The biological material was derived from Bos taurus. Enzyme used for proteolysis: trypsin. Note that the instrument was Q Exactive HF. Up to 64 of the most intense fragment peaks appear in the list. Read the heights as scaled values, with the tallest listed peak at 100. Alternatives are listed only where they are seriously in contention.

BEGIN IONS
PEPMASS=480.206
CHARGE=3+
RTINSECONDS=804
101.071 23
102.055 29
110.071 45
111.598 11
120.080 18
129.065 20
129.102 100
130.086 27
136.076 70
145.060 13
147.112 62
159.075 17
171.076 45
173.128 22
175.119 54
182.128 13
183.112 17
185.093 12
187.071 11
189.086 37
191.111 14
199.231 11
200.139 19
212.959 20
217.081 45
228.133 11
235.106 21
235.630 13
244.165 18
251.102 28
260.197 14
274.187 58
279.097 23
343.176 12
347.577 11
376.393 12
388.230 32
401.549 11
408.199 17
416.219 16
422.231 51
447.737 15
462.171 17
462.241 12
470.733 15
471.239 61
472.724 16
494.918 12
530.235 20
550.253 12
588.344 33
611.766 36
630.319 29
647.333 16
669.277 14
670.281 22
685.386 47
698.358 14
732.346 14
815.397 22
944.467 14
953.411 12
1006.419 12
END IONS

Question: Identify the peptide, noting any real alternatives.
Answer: TDYDEGQDDRPK - 0.99

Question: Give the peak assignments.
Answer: 101.071 (immonium Q) | 102.055 (immonium E) | 129.102 (y(1)-H2O) | 130.086 (y(1)-NH3) | 136.076 (immonium Y) | 147.112 (y(1)) | 189.086 (a(2)) | 217.081 (b(2)) | 244.165 (y(2)) | 408.199 (y(7)(2+)) | 472.724 (y(8)(2+)) | 530.235 (y(9)(2+)) | 611.766 (y(10)(2+)) | 630.319 (y(5)) | 669.277 (y(11)(2+)) | 815.397 (y(7))

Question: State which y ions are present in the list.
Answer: y1, y2, y5, y7, y8, y9, y10 and y11.

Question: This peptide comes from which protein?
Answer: Fibrinogen beta chain (FGB, P02676), residues 4 to 15.

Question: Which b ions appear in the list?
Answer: b2.